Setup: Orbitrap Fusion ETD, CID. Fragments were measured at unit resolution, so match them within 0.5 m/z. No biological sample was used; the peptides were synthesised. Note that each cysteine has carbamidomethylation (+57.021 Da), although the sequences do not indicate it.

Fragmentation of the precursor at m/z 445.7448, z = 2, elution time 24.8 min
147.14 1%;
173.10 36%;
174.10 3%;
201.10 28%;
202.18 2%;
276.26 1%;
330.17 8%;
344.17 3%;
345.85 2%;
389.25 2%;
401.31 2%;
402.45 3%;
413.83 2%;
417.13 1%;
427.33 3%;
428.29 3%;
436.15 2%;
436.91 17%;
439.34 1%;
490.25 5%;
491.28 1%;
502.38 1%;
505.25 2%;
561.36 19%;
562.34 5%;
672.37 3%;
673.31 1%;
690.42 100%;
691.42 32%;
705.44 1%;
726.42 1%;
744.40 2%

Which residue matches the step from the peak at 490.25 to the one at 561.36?
The residue mass of alanine (A) is 71.04, which matches the gap of 71.11.

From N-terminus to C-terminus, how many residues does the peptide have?
8 amino acid residues.

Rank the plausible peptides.
SLEATIEK
ID confidence: 99%
Competing matches: none close

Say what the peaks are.
147.14 is y1, 173.10 is a2, 201.10 is b2, 330.17 is b3, 389.25 is y3, 401.31 is b4, 402.45 is y7++, 436.91 is prec-H2O++, 490.25 is y4, 491.28 is y4 isotope, 561.36 is y5, 562.34 is y5 isotope, 672.37 is y6-H2O, 690.42 is y6, 691.42 is y6 isotope, 726.42 is b7-H2O, 744.40 is b7

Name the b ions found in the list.
b2, b3, b4 and b7.

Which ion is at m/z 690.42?
The identity of the m/z 690.42 peak is y6: the last 6 residues (EATIEK), charge 1+.